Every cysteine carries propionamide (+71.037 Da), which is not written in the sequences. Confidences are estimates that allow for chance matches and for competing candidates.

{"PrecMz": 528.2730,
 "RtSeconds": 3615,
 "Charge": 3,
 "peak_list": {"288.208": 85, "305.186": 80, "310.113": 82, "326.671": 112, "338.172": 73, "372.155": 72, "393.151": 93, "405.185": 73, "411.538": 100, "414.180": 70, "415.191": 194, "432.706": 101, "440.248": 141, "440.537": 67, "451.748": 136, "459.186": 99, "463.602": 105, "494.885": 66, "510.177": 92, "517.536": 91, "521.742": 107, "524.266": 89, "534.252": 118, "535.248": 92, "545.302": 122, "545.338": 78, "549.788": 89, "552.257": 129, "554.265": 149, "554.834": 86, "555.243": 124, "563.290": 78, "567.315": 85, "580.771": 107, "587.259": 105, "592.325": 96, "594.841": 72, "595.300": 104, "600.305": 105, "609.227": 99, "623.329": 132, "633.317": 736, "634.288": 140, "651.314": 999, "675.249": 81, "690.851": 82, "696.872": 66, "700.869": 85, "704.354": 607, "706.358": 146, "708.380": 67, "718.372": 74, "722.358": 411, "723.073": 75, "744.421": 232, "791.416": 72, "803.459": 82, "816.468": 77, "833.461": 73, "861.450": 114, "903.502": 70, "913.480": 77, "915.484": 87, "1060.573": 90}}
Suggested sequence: EWVHVAPLPDTYR
Reliability: 99%
Monoisotopic mass: 1581.7940 Da | Precursor mass error: +2.0 ppm | Intensity explained: 45% | Bond coverage: 6 of 12 | From protein: 5-phosphohydroxy-L-lysine phospho-lyase (PHYKPL, Q8IUZ5) | Location: 163-175 | Observed mass: 1581.797 Da | Order not shown by the fragments: E1-V3, P7-P9, D10-T11, Y12-R13
Ion assignments:
415.191: b3
524.266: a4
534.252: b4-H2O
552.257: b4
554.265: y4
623.329: b11(2+)
633.317: b5-H2O
634.288: y5-NH3
651.314: b5
704.354: b6-H2O
718.372: y12-H2O(2+)
722.358: b6
861.450: y7

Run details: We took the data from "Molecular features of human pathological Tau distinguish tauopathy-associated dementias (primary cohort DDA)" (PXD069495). Sample source (organism): Homo sapiens. The protease here was trypsin. The mass spectrometer used for acquisition was timsTOF Pro.